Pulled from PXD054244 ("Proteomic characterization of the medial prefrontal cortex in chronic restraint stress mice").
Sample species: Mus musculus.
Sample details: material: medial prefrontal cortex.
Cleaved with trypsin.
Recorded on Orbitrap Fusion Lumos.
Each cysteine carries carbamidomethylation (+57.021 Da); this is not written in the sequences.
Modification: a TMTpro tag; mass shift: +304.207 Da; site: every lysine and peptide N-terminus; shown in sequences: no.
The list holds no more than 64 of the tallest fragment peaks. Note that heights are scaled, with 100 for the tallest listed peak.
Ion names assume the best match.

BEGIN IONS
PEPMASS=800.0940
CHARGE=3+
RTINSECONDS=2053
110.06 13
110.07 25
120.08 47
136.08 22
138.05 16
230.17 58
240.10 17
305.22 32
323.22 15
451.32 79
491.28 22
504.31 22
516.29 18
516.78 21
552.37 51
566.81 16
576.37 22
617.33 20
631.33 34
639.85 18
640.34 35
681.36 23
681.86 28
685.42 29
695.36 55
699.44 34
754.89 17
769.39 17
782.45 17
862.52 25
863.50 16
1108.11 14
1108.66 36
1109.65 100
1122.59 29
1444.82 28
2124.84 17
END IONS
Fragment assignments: 451.32 (y1 +K); 552.37 (y2 +T); 699.44 (y3 +F); 862.52 (y4 +Y); 516.29 (b6 2+); 566.81 (b7 2+ +T); 631.33 (b8 2+ +E); 695.36 (b9 2+ +Q); 120.08 (F immonium); 136.08 (Y immonium); 305.22 (cleaved tag); 516.78 (b6 2+ isotope)
Top hit: RANQQETEQFYFTK
Assignment confidence: very strong
Formula: C95[13C]14H166N24[15N]4O32
Monoisotopic mass: 2397.2574 Da
Matched intensity: 40%
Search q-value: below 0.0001
Protein match: SLIT-ROBO Rho GTPase-activating protein 2 (Srgap2, Q91Z67)
Protein's organism: Mus musculus
Neutral mass: 2397.260 Da
Order taken from the database: R1-E6